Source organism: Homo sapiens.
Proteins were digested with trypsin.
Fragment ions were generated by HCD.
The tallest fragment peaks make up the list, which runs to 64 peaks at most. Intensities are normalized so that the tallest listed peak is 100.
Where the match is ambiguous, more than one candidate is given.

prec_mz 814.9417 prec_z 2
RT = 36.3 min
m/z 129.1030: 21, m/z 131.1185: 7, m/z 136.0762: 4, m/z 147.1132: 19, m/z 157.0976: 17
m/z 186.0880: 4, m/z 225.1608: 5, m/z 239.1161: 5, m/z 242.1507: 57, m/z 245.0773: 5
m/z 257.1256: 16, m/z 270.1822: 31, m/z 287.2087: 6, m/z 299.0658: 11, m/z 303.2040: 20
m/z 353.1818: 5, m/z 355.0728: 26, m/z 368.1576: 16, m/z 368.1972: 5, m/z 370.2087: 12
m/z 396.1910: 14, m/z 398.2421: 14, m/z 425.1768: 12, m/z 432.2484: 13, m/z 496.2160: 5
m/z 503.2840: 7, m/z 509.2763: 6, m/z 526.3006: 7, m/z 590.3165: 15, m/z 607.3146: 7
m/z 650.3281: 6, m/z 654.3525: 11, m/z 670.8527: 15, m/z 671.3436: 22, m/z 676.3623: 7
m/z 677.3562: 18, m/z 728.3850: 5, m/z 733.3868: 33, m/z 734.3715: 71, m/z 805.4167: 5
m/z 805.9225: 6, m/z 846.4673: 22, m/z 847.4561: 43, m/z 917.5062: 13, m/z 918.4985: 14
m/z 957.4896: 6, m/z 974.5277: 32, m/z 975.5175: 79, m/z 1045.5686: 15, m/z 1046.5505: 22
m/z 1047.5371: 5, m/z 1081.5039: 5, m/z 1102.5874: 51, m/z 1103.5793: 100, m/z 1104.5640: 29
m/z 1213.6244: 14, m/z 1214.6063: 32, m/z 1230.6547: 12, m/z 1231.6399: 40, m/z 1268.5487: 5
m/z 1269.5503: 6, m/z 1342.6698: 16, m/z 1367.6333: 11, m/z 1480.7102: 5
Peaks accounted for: y1 +K (147.1132), y3 +GV (303.2040), y4 +Q(+0.98) (432.2484), y5 +A (503.2840), y6 +S (590.3165), y7 +S (677.3562), y8 +G (734.3715), y9 +L (847.4561), y10 +A (918.4985), y11 +G (975.5175), y12 +A (1046.5505), y13 +G (1103.5793), y14 +Q (1231.6399), b2 +GV (157.0976), b3 +L (270.1822), b4 +Q (398.2421), b5 +Q (526.3006), b7 +GA (654.3525), y14-H2O (1213.6244), y14-NH3 (1214.6063), y14-H2O²⁺ (607.3146), y15-NH3 (1342.6698), y15-H2O²⁺ (671.3436), y16-NH3²⁺ (728.3850), b5-NH3 (509.2763), a2 (129.1030), int QG (186.0880), int LQ (242.1507), int QQ (257.1256), int LQQ (370.2087)
Peptide: GVLQQGAGALGSSAQ(+0.98)GVK (99%)
Mods: deamidation on Q15 | Backbone bonds with an ion: 15 of 17 | Species: Homo sapiens | Neutral mass: 1627.869 Da | Order taken from the database: G1-V2, G16-V17